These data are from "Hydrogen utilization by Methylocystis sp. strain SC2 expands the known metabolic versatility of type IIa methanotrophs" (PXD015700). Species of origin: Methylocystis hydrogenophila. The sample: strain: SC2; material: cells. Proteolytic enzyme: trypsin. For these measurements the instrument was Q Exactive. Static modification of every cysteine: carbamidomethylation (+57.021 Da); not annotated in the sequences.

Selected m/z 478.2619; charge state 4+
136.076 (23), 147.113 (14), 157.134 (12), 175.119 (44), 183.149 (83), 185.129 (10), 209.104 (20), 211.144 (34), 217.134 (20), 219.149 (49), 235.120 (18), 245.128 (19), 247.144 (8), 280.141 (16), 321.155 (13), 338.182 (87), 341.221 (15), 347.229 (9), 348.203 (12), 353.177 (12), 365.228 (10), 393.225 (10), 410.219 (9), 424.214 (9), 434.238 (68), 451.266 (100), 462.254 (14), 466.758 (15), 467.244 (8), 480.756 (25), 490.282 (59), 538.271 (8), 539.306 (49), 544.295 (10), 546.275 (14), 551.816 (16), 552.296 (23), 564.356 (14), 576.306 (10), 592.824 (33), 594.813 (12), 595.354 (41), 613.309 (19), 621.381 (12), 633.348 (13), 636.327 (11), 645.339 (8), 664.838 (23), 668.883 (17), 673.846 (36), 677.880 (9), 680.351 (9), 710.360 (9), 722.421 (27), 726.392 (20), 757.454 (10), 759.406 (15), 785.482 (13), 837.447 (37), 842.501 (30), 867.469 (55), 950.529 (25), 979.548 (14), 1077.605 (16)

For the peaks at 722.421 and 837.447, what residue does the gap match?
The spacing of 115.026 matches aspartate (D), whose residue mass is 115.027.

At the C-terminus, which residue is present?
Arginine, R.

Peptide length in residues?
A total of 17 residues.

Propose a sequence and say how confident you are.
LAAHYGLPHLDTGLLYR (almost certain, 99%)

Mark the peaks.
451.27 y3
338.18 y2
183.15 internal-LP-CO
434.24 y3-NH3
175.12 y1
837.45 y7
673.85 b13++
211.14 internal-LP
592.82 y10++
722.42 y6
950.53 y8
480.76 b9++
664.84 b13-H2O++
552.30 y14+++
136.08 immonium Y
726.39 b7
209.10 internal-AH
613.31 b6
235.12 internal-PH
280.14 internal-AAH
466.76 y8-H2O++
759.41 y13++
564.36 y4
321.16 y2-NH3
594.81 b11++
157.13 a2
348.20 internal-LPH
636.33 b12-H2O++
544.30 y9++
185.13 b2
393.23 b4
365.23 a4
410.22 y7-H2O++
677.88 y12++
645.34 b12++
538.27 b5-H2O

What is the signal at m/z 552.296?
That peak, m/z 552.296, is y14+++: the last 14 residues (HYGLPHLDTGLLYR), charge 3+.

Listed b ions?
b2, b4, b6, b7, b9, b11, b12 and b13.